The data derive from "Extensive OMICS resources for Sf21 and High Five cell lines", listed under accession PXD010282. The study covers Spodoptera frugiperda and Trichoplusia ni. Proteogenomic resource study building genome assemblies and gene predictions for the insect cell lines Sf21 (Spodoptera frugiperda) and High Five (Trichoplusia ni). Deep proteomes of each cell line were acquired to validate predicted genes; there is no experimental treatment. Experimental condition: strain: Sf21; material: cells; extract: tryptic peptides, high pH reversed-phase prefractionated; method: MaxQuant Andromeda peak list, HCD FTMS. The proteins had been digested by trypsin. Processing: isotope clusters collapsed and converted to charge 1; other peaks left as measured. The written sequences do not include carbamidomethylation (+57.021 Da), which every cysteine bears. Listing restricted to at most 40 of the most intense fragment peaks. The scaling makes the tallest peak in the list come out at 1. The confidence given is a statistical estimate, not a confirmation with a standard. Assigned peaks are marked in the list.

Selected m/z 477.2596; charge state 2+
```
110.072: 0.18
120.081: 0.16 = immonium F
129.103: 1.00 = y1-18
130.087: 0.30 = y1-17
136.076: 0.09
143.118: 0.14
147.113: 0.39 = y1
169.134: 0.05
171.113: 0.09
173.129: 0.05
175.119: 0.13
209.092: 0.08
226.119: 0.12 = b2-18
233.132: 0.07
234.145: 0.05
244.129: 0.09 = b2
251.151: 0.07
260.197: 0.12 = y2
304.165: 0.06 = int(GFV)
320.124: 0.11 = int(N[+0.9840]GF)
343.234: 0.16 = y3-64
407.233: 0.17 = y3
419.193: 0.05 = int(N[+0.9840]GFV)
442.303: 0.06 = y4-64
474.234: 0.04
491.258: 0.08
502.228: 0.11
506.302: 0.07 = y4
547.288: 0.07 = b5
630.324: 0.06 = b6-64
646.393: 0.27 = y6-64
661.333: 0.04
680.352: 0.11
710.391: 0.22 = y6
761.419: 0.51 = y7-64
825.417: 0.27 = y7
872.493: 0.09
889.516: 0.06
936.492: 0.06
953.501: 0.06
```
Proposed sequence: KN[+0.9840]GFVM[+15.9949]LK [0.99]
Modified residues: deamidation on N2 and oxidation on M6; Calculated monoisotopic mass: 952.5052 Da; Mass error: -0.6 ppm; Backbone bonds with an ion: 6 of 7; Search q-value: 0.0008; Protein match: Eukaryotic translation initiation factor 5A (eIF-5A, P62925); Stretches of unproven order: G3-F4